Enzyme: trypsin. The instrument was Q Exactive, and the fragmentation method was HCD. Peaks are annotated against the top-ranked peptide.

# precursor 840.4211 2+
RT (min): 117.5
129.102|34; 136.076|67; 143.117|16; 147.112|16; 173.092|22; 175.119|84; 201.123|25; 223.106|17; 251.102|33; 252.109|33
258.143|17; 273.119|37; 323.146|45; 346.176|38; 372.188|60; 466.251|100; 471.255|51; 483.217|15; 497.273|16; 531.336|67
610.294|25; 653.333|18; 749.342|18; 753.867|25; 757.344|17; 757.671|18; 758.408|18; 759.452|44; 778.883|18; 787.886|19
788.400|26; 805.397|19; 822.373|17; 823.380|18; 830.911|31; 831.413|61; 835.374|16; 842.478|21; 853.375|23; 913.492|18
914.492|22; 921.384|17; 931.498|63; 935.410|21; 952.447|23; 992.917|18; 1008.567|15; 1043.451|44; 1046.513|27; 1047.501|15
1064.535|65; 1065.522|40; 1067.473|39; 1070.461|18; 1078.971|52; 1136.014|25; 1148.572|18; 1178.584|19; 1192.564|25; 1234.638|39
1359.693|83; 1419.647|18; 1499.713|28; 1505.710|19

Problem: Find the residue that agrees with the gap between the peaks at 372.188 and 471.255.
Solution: With a residue mass of 99.068, valine (V) matches the gap of 99.067.

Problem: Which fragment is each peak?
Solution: y1+ +R 175.12, y4+ +SLR 531.34, y6+ +LD 759.45, y8+ +GD 931.50, y8++ 466.25, y9+ +D 1046.51, b3+ +GSQ 273.12, b4+ +V 372.19, b5+ +V 471.26, b7+ +YD 749.34, b9+ +GD 921.38, b14+ 1505.71, y8-H2O+ 913.49, y10-NH3+ 1192.56, parent-H2O++ 831.41, imm(Y) 136.08

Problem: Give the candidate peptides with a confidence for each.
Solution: {"GSQVVYDGDLDSLRR": "99%"}

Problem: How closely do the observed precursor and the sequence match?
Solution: The calculated m/z is 840.4210, so the error is +0.1 ppm.

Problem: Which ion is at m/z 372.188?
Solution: The peak at m/z 372.188 is b4+: the first 4 residues (GSQV), charge 1+.

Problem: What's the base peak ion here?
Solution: m/z 466.251 is due to y8++, that is, the last 8 residues (GDLDSLRR), charge 2+.